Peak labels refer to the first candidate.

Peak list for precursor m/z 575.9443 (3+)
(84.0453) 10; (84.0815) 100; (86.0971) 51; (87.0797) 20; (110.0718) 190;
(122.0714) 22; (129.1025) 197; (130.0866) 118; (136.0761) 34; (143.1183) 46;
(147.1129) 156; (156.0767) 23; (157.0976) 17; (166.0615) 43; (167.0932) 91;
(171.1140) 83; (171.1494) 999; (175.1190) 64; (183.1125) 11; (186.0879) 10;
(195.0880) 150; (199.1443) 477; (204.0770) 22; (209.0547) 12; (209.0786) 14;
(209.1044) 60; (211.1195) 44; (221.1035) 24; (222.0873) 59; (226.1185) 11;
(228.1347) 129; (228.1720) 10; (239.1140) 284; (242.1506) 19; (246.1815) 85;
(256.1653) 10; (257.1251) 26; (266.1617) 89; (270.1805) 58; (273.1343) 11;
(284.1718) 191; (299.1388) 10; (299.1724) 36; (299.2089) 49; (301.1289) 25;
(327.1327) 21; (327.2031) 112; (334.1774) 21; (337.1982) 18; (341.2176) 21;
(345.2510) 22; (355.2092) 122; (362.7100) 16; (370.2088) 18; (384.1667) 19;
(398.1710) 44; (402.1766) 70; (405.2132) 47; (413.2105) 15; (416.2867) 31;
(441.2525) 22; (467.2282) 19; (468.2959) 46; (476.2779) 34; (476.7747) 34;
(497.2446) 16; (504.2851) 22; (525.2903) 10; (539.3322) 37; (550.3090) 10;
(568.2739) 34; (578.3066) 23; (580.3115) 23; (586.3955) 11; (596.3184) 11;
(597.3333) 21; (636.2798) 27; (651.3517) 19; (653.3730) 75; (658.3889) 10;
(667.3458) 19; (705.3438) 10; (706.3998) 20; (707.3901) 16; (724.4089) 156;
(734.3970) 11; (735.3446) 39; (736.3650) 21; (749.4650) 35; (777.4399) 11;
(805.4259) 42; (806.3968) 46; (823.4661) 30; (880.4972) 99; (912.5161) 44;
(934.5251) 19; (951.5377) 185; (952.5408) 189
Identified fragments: 84.0453: immonium E-H2O, 84.0815: immonium K-NH3, 86.0971: immonium L/I, 110.0718: immonium H, 136.0761: immonium Y, 175.1190: y_1, 228.1347: b_2, 341.2176: b_3, 504.2851: b_4, 667.3458: b_5, 777.4399: b_6-H2O, 806.3968: y_12 2+
First choice: NIIYYKC(cam)NTHDER - possible, 55%
Precursor neutral mass: 1724.811 Da
Looks chimeric with: VVAGVANALAHK (2+), giving 147.1129: y_1, 199.1443: b_2, 270.1805: b_3, 284.1718: y_2, 327.2031: b_4, 355.2092: y_3, 468.2959: y_4, 539.3322: y_5, 653.3730: y_6, 724.4089: y_7, 880.4972: y_9, 951.5377: y_10

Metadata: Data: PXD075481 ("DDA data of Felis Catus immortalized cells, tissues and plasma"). Organism of origin: Felis catus. Resource study building a PeptideAtlas of the domestic cat proteome from immortalized feline cell lines, several tissues and serum using DDA proteomics. Tissues come from a single healthy cat, acquired as technical replicate runs; the aim is identification coverage, not comparison between groups. Sample conditions: material: brain tissue; health: healthy. Digestion: trypsin. Instrument: Q Exactive HF, HCD.